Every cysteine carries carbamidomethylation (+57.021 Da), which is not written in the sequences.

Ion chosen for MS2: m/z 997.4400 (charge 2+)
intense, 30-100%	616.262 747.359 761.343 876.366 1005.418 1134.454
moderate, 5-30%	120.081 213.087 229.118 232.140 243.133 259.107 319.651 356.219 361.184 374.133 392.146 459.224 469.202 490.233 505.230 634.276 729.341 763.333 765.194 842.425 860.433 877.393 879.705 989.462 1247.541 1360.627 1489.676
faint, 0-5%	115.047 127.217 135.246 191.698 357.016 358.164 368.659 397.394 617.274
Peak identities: 120.081 imm F, 213.087 internal DP, 229.118 internal DL, 232.140 y2, 243.133 internal LE, 259.107 b2-H2O, 356.219 internal LEL, 358.164 internal DLE, 361.184 y3, 374.133 b3-H2O, 392.146 b3, 490.233 y4, 505.230 b4, 616.262 b5-H2O, 634.276 b5, 729.341 b6-H2O, 747.359 b6, 761.343 y7, 842.425 b7-H2O, 860.433 b7, 876.366 y8, 1005.418 y9, 1134.454 y10, 1247.541 y11, 1360.627 y12, 1489.676 y13
Rank 1: EFDLELIEEDPSSEEGR
Match probability: 90%
Precursor mass error: -7.3 ppm
Organism: Homo sapiens
Precursor neutral mass: 1992.865 Da
Residues the ladder does not order: E1-D3, P11-S13, G16-R17

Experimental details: The biological material was derived from Homo sapiens. Fragmentation was done with HCD.